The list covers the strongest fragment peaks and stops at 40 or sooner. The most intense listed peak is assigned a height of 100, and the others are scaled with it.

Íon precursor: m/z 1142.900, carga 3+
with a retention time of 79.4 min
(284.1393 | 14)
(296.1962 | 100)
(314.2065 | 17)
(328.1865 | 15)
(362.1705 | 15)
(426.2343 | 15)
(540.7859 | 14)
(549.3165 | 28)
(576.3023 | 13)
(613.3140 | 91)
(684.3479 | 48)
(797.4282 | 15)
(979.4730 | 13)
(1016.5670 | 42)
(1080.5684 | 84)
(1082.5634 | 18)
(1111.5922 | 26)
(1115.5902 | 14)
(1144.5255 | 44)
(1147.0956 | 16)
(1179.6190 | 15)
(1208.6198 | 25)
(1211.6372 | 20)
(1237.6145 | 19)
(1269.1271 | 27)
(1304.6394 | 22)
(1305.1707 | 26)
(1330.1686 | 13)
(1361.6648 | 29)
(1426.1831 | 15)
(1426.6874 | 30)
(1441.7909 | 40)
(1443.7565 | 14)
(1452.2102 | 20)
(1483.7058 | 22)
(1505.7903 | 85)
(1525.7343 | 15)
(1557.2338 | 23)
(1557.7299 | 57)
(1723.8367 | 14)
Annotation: 284.1393 int. PW; 296.1962 b3-H2O; 314.2065 b3; 362.1705 int. VFD; 426.2343 int. PTVQ; 540.7859 y9^2; 549.3165 y5-CH4SO; 576.3023 b5; 613.3140 y5; 684.3479 y6; 797.4282 y7; 1016.5670 y9-CH4SO; 1080.5684 y9; 1111.5922 y20^2; 1147.0956 y21^2; 1179.6190 y22-CH4SO^2; 1208.6198 y10; 1211.6372 y22^2; 1269.1271 y23^2; 1304.6394 y24^2; 1361.6648 y25^2; 1426.1831 y26^2; 1426.6874 y26^2+i; 1441.7909 y13-CH4SO; 1483.7058 y27^2; 1505.7903 y13; 1557.2338 y28^2; 1557.7299 y28^2+i
Proposed peptides:
* ITVFDENADEASTAELSKPTVQPWIAPPM[Oxidation]PR: 0.99
Calculated monoisotopic mass: 3425.6813 Da
Share of listed intensity explained: 81%
Protein match: Mitotic checkpoint serine/threonine-protein kinase BUB1 beta (BUB1B, O60566)
Position in protein: 272-302
Order taken from the database: I1-V3, S12-K18, P19-V21, P23-W24, P27-R31

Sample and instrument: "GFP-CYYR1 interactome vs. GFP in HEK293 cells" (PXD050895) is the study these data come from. The specimen is from Homo sapiens. Experimental condition: strain: HEK293; material: cell lysate; extract: GFP-Trap affinity pull-down. Enzyme used for proteolysis: trypsin. Instrument = Q Exactive HF-X; fragmentation = HCD.